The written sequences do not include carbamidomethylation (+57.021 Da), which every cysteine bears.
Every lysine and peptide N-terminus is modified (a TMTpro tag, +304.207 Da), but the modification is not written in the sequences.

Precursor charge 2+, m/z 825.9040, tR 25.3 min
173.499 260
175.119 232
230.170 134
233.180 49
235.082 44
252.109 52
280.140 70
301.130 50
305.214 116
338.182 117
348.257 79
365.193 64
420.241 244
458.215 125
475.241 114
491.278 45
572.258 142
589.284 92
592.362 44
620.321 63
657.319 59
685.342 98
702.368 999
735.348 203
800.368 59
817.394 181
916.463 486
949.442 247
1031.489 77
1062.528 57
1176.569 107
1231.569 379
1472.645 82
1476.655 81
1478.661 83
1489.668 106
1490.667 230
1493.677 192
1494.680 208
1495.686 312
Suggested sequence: DAEDVDLNHYR
How sure: high
Not ruled out: none
Modifications: only the fixed ones
Molecular formula: C64[13C]7H108N18[15N]2O25
Calculated monoisotopic mass: 1649.7970 Da
Precursor mass error: -2.2 ppm
Bonds covered: 10 of 10
Order not fixed by the main ion series: none
Peak identities:
m/z 175.12: y1 +R
m/z 338.18: y2 +Y
m/z 475.24: y3 +H
m/z 589.28: y4 +N
m/z 702.37: y5 +L
m/z 817.39: y6 +D
m/z 916.46: y7 +V
m/z 1031.49: y8 +D
m/z 1231.57: y10 +AE
m/z 420.24: b1 +D
m/z 491.28: b2 +A
m/z 620.32: b3 +E
m/z 735.35: b4 +D
m/z 949.44: b6 +VD
m/z 1062.53: b7 +L
m/z 1176.57: b8 +N
m/z 657.32: b9++ +H
m/z 458.22: y3-NH3
m/z 572.26: y4-NH3
m/z 685.34: y5-NH3
m/z 800.37: y6-NH3
m/z 252.11: internal NH
m/z 301.13: internal HY
m/z 365.19: internal LNH
m/z 305.21: tag ion

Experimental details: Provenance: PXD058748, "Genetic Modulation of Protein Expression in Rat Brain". The sample under study is from Rattus norvegicus. Sample conditions: material: whole brain. The protease here was trypsin. Instrument: Orbitrap Fusion (fragmentation by HCD).